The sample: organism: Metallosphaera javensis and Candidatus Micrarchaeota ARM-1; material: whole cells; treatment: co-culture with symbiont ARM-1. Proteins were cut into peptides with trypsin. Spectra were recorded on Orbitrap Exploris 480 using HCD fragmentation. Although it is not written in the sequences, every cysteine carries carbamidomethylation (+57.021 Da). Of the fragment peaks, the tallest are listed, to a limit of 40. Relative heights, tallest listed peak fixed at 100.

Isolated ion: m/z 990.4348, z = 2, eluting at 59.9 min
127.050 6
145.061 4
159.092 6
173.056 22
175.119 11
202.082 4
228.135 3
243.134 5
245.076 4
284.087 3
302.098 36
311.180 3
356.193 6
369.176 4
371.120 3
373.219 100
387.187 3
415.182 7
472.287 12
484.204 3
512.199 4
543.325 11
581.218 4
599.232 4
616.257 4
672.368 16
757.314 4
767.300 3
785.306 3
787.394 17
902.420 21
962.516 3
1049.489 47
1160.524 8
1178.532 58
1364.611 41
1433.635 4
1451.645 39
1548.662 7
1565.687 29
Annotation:
145.06: a2
159.09: imm(W)
173.06: b2
175.12: y1
202.08: internal NS
228.14: internal LN
243.13: internal EL
245.08: internal DE
284.09: b3-H2O
302.10: b3
356.19: y3-NH3
373.22: y3
387.19: a4
415.18: b4
472.29: y4
512.20: b5-NH3
543.33: y5
599.23: b6-NH3
616.26: b6
672.37: y6
785.31: b7-NH3
787.39: y7
902.42: y8
1049.49: y9
1160.52: y10-H2O
1178.53: y10
1364.61: y11
1433.64: y12-H2O
1451.65: y12
1548.66: y13-NH3
1565.69: y13
Suggested sequence: GDELNSWEFDDEAVPTR
Confidence: firm
Explained intensity: 94% | Backbone bonds with an ion: 14 of 16